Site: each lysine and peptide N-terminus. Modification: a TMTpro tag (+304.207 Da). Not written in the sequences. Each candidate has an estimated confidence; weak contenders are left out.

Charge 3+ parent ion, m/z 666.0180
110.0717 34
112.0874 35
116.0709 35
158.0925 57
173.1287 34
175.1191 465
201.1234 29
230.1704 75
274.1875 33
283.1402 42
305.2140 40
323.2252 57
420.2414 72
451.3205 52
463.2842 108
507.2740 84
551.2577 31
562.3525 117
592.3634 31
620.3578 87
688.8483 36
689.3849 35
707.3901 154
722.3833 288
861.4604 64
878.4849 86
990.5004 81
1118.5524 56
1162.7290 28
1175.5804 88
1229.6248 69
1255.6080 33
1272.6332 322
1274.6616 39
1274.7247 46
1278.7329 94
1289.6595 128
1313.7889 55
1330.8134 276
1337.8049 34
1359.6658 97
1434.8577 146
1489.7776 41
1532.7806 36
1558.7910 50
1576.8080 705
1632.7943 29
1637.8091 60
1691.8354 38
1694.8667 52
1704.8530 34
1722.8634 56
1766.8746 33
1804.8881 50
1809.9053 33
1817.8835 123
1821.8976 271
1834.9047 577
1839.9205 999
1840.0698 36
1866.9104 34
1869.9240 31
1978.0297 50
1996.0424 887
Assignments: 175.1191 -> y(1) +R, 274.1875 -> y(2) +V, 722.3833 -> y(6), 878.4849 -> y(7) +R, 1289.6595 -> y(11), 688.8483 -> y(12)²⁺ +S, 1489.7776 -> y(13) +L, 1576.8080 -> y(14) +S, 420.2414 -> b(1) +D, 507.2740 -> b(2) +S, 620.3578 -> b(3) +L, 707.3901 -> b(4) +S, 861.4604 -> b(6) +PG, 1274.6616 -> b(9) +QER, 1722.8634 -> b(13), 158.0925 -> y(1)-NH3, 990.5004 -> y(8)-NH3, 1175.5804 -> y(10)-NH3, 1272.6332 -> y(11)-NH3, 1359.6658 -> y(12)-NH3, 1558.7910 -> y(14)-H2O, 689.3849 -> b(4)-H2O, 1704.8530 -> b(13)-H2O, 1804.8881 -> b(14)-NH3, 592.3634 -> a(3), 1694.8667 -> a(13), 1996.0424 -> prec, 173.1287 -> internal SL-CO, 201.1234 -> internal SL, 283.1402 -> internal PGQ, 112.0874 -> immonium R-NH3, 305.2140 -> intact tag
Rank 1: DSLSPGQERPYSTVR
Assignment confidence: very high
Runners-up: none close
Modified residues: only the fixed ones; Theoretical neutral mass: 1995.0346 Da; Explained intensity: 54%; Protein: Proline-, glutamic acid- and leucine-rich protein 1 (PELP1, Q8IZL8); Protein positions: 414-428; Taxon: Homo sapiens; Precursor neutral mass: 1995.032 Da

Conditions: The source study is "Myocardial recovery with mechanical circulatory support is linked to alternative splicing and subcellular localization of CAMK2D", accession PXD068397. Origin (species): Homo sapiens. Digestion was done with trypsin. Measurements were performed with Q Exactive HF-X as the instrument. Where isotope peaks gave a fragment's charge, it was converted to its singly charged m/z.